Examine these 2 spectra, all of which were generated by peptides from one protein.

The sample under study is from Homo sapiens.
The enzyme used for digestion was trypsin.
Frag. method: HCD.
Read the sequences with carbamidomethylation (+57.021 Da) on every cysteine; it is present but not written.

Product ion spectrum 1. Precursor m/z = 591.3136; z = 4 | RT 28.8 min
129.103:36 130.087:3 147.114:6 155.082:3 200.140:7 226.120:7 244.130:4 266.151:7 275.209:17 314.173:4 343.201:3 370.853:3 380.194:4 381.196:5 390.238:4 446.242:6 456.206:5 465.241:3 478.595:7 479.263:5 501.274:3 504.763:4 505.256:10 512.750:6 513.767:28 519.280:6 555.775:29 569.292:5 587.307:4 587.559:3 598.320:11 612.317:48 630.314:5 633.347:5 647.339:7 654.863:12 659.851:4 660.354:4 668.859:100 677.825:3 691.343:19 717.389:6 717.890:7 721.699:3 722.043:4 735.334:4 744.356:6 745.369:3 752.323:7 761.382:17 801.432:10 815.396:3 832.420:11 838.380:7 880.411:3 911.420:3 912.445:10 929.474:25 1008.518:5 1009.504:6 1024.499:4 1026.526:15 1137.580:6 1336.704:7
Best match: AKEEMHRVEILPPANQEDKK
Match confidence: secure
Ion assignments: 129.103 y1-H2O; 130.087 y1-NH3; 147.114 y1; 200.140 b2; 244.130 int(DK); 266.151 int(PPA); 275.209 y2; 370.853 b9+++; 380.194 int(PPAN); 381.196 y6++; 390.238 y3; 446.242 b11+++; 465.241 y8++; 478.595 b12+++; 501.274 y4-H2O; 504.763 y9-H2O++; 505.256 y9-NH3++; 513.767 y9++; 519.280 y4; 555.775 b9++; 612.317 b10++; 630.314 y5-NH3; 647.339 y5; 659.851 b11-H2O++; 660.354 b11-H2O++ 13C; 668.859 b11++; 717.389 b12++; 717.890 b12++ 13C; 721.699 y18+++; 744.356 y6-NH3; 761.382 y6; 801.432 b14++; 815.396 y7-NH3; 832.420 y7; 912.445 y8-NH3; 929.474 y8; 1008.518 y9-H2O; 1009.504 y9-NH3; 1026.526 y9; 1137.580 y19-NH3++; 1336.704 b11

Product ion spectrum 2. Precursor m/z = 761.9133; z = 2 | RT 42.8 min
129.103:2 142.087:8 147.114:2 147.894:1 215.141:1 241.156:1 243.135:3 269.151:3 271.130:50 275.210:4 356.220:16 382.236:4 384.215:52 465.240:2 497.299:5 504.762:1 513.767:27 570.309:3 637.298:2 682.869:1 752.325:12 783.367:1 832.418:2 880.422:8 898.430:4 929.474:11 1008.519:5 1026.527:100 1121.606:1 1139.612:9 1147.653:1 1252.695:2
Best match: [Acetyl]-VEILPPANQEDKK
Match confidence: secure
Ion assignments: 129.103 y1-H2O; 142.087 b1; 147.114 y1; 243.135 a2; 271.130 b2; 275.210 y2; 356.220 a3; 384.215 b3; 465.240 y8++; 497.299 b4; 504.762 y9-H2O++; 513.767 y9++; 570.309 y10++; 637.298 int(PPANQE); 832.418 y7; 929.474 y8; 1008.519 y9-H2O; 1026.527 y9; 1121.606 y10-H2O; 1139.612 y10; 1252.695 y11

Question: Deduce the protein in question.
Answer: Nucleoplasmin-2 (NPM2, Q86SE8).

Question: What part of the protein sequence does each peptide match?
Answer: AKEEMHRVEILPPANQEDKK (55-74), VEILPPANQEDKK (62-74).

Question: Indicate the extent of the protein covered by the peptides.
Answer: Out of 214 residues, 20; that is 9%.